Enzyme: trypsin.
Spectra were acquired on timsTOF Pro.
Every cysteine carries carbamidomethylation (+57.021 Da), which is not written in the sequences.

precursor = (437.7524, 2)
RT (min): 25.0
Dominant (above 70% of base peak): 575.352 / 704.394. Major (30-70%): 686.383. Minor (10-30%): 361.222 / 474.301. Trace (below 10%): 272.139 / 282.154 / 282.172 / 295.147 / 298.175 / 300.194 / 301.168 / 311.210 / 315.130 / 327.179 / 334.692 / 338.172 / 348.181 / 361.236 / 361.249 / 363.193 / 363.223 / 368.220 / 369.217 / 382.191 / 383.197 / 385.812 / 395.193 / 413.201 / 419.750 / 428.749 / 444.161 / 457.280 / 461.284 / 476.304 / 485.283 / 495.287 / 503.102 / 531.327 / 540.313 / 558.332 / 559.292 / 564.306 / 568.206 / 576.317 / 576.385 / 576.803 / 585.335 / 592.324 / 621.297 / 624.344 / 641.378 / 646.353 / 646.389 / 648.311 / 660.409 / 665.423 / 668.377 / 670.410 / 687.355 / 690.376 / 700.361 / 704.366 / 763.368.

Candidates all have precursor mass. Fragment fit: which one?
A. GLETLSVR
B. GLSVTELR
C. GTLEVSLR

A. The number of matched b and y ions is 4 for A, 1 for B and 1 for C.

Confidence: firm
Fragment matches: 300.194 is int LSV; 361.222 is y3; 383.197 is b4-H2O; 428.749 is precursor-H2O 2+; 457.280 is y4-NH3; 474.301 is y4; 558.332 is y5-NH3; 575.352 is y5; 686.383 is y6-H2O; 687.355 is y6-NH3; 704.394 is y6